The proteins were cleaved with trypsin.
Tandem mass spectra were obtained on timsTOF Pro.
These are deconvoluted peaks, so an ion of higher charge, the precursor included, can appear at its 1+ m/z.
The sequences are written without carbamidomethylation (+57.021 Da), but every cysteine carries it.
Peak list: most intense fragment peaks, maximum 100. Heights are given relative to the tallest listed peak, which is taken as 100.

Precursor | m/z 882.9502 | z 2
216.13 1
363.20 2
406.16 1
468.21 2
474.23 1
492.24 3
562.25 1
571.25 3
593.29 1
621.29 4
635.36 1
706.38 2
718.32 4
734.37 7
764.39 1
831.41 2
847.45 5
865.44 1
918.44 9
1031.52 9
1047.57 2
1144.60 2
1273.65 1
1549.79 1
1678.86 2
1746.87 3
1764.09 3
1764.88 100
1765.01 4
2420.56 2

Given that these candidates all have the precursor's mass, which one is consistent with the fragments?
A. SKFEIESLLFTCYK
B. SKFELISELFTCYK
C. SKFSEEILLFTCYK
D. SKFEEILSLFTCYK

Choice D (SKFEEILSLFTCYK).

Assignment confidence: 0.99
Interpreted peaks: 1764.88 parent | 918.44 y7 | 1031.52 y8 | 734.37 b6 | 847.45 b7 | 718.32 y5 | 621.29 b5 | 492.24 b4 | 571.25 y4 | 706.38 a6 | 831.41 y6 | 1144.60 y9 | 363.20 b3 | 1047.57 b9 | 1273.65 y10 | 406.16 internal FEE | 593.29 a5 | 474.23 b4-H2O | 216.13 b2